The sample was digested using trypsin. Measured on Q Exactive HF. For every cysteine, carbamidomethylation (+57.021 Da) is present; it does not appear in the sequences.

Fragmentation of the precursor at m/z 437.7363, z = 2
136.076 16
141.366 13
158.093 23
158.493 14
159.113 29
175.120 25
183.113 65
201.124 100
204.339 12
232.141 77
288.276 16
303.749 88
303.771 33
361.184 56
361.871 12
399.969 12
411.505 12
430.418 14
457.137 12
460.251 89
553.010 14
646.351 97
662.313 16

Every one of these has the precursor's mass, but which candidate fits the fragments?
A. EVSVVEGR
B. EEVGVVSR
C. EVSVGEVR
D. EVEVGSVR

(A)
Matched ions (b and y): 5 for A, 1 for B, 3 for C and 2 for D.

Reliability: secure
What each peak is:
- 158.093: y1-NH3
- 175.120: y1
- 201.124: a2
- 232.141: y2
- 361.184: y3
- 460.251: y4
- 646.351: y6